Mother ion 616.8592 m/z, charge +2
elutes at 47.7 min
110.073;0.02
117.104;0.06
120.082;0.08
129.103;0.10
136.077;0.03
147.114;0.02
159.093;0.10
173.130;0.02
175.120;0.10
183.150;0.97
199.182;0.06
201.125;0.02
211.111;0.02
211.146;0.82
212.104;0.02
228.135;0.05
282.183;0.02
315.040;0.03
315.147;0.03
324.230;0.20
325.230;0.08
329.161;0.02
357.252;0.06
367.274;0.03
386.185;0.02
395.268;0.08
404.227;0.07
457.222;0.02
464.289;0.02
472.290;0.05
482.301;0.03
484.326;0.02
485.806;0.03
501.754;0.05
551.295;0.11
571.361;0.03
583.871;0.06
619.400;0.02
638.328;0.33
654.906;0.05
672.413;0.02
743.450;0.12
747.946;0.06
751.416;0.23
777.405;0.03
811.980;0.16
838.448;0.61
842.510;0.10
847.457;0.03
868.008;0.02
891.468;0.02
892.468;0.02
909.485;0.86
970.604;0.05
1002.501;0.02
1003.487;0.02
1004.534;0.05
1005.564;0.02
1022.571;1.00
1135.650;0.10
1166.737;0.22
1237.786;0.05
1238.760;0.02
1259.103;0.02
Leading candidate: PIIASLSFGATR
Posterior probability: 99%
PTMs: none
Monoisotopic mass: 1231.6925 Da
Error: +9.2 ppm
Protein: Alpha-ketoglutarate-dependent dioxygenase alkB homolog 3 (ALKBH3, Q96Q83)
Location: 202-213
Precursor neutral mass: 1231.704 Da
Residues whose order the peaks leave open: G9-T11
Explained peaks:
110.073;0.02 (?)
117.104;0.06 (?)
120.082;0.08 (imm(F))
129.103;0.10 (?)
136.077;0.03 (?)
147.114;0.02 (?)
159.093;0.10 (?)
173.130;0.02 (internal-SL-CO)
175.120;0.10 (y1)
183.150;0.97 (a2)
199.182;0.06 (?)
201.125;0.02 (internal-SL)
211.111;0.02 (?)
211.146;0.82 (b2)
212.104;0.02 (?)
228.135;0.05 (?)
282.183;0.02 (?)
315.040;0.03 (?)
315.147;0.03 (?)
324.230;0.20 (b3)
325.230;0.08 (?)
329.161;0.02 (?)
357.252;0.06 (?)
367.274;0.03 (a4)
386.185;0.02 (?)
395.268;0.08 (b4)
404.227;0.07 (y4)
457.222;0.02 (?)
464.289;0.02 (b5-H2O)
472.290;0.05 (?)
482.301;0.03 (b5)
484.326;0.02 (?)
485.806;0.03 (?)
501.754;0.05 (?)
551.295;0.11 (y5)
571.361;0.03 (?)
583.871;0.06 (?)
619.400;0.02 (?)
638.328;0.33 (y6)
654.906;0.05 (?)
672.413;0.02 (?)
743.450;0.12 (?)
747.946;0.06 (?)
751.416;0.23 (y7)
777.405;0.03 (?)
811.980;0.16 (?)
838.448;0.61 (y8)
842.510;0.10 (?)
847.457;0.03 (?)
868.008;0.02 (?)
891.468;0.02 (y9-H2O)
892.468;0.02 (y9-H2O iso1)
909.485;0.86 (y9)
970.604;0.05 (?)
1002.501;0.02 (?)
1003.487;0.02 (?)
1004.534;0.05 (?)
1005.564;0.02 (?)
1022.571;1.00 (y10)
1135.650;0.10 (y11)
1166.737;0.22 (?)
1237.786;0.05 (?)
1238.760;0.02 (?)
1259.103;0.02 (?)

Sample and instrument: Organism: Homo sapiens. Dissociation method: HCD.